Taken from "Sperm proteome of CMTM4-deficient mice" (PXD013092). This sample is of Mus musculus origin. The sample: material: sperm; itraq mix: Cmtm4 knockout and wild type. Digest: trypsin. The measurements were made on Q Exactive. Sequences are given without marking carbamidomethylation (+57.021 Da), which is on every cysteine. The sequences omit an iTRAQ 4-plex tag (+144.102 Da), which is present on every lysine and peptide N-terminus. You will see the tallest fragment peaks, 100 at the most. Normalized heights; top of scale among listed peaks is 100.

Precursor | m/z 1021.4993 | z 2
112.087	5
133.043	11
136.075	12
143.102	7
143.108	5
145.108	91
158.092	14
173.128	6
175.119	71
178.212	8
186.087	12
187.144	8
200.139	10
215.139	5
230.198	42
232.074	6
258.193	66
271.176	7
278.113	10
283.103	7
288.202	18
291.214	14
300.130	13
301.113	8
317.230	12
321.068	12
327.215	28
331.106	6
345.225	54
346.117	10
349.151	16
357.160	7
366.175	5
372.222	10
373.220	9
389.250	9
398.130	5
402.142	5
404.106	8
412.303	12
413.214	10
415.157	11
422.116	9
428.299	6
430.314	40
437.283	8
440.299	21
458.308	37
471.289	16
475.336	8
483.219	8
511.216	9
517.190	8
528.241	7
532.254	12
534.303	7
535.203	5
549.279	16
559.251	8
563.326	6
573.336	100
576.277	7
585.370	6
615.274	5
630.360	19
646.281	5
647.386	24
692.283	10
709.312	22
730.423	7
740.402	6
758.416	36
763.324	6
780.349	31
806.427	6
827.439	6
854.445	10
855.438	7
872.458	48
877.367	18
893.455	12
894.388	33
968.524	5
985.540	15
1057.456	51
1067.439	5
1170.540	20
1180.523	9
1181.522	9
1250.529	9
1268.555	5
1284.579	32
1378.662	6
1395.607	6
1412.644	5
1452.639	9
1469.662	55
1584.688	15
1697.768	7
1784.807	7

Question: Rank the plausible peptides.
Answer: LSLDGQNIYNACCTLR, high

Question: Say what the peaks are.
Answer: Imm-R-NH3 at 112.087, Imm-C(cam) at 133.043, Imm-Y at 136.075, tag ion at 145.108, y1-NH3 at 158.092, y1 at 175.119, int GQ at 186.087, int TL-CO at 187.144, int TL at 215.139, a1 at 230.198, int AC at 232.074, b1 at 258.193, y2-NH3 at 271.176, int YN at 278.113, y2 at 288.202, int GQN at 300.130, int DGQ at 301.113, a2 at 317.230, int CC at 321.068, b2-H2O at 327.215, b2 at 345.225, int NAC at 346.117, int YNA at 349.151, y3-NH3 at 372.222, y3 at 389.250, int CCT-H2O at 404.106, int GQNI at 413.214, int DGQN at 415.157, int CCT at 422.116, a3 at 430.314, b3-H2O at 440.299, b3 at 458.308, y4-NH3 at 532.254, int CCTL at 535.203, y4 at 549.279, b4 at 573.336, b5 at 630.360, y5-NH3 at 692.283, y5 at 709.312, a6 at 730.423, b6-H2O at 740.402, b6 at 758.416, y6-NH3 at 763.324, y6 at 780.349, b7-H2O at 854.445, b7-NH3 at 855.438, b7 at 872.458, y7-NH3 at 877.367, y7 at 894.388, b8-NH3 at 968.524, b8 at 985.540, y8 at 1057.456, y9 at 1170.540, y10 at 1284.579, y11-NH3 at 1395.607, y11 at 1412.644, y12-NH3 at 1452.639, y12 at 1469.662, y13 at 1584.688, y14 at 1697.768, y15 at 1784.807

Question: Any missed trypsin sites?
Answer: There are none.

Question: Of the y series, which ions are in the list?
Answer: y1, y2, y3, y4, y5, y6, y7, y8, y9, y10, y11, y12, y13, y14 and y15.

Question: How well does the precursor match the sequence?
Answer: Expected m/z 1021.4994; deviation -0.1 ppm.